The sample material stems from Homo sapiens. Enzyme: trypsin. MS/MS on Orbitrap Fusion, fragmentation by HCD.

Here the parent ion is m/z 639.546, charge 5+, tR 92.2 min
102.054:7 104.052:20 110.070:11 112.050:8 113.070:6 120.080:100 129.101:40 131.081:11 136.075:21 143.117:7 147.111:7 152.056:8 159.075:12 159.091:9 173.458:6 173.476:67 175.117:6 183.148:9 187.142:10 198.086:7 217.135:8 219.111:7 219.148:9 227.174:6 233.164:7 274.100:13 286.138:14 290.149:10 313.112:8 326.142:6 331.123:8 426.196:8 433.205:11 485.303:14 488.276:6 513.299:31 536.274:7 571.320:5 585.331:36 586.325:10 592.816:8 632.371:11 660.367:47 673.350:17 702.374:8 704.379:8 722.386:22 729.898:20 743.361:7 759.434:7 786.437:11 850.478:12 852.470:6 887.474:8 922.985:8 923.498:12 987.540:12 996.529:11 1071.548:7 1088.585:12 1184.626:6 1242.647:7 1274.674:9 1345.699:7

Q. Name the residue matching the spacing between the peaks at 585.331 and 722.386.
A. The gap equals 137.055 and corresponds to histidine (H), which has a residue mass of 137.059.

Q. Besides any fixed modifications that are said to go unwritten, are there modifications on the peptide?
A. No, none.

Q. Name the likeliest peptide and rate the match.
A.
1. KVDAVFVGTGDLFAAMLLAWTHKHPNNLK (confidence 99%)

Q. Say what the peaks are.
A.
- 104.052: imm M
- 110.070: imm H
- 120.080: imm F
- 129.101: y1-18
- 131.081: internal GT-28
- 147.111: y1
- 159.075: internal GT
- 159.091: imm W
- 219.111: internal FA
- 227.174: internal LL
- 274.100: internal TGD
- 286.138: internal VDA
- 290.149: internal FAA
- 326.142: internal PNN
- 331.123: internal GTGD
- 433.205: internal DAVF
- 485.303: a5
- 488.276: y4
- 513.299: b5
- 536.274: b11-18(2+)
- 585.331: y5
- 592.816: b12-18(2+)
- 632.371: a6
- 660.367: b6
- 673.350: y11(2+)
- 702.374: y18(3+)
- 722.386: y6
- 729.898: y12(2+)
- 759.434: b7
- 786.437: y13(2+)
- 850.478: y7
- 887.474: y15(2+)
- 922.985: y16(2+)
- 987.540: y8
- 996.529: y17(2+)
- 1071.548: b11-18
- 1088.585: y9
- 1184.626: b12-18
- 1274.674: y10
- 1345.699: y11

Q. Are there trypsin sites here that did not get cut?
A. The sequence shows 2: after K1 and K23.

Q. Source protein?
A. Pyridoxal kinase (PDXK, O00764), residues 225 to 253.

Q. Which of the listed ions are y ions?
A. y1, y4, y5, y6, y7, y8, y9, y10, y11, y12, y13, y15, y16, y17 and y18.

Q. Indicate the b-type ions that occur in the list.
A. b5, b6 and b7.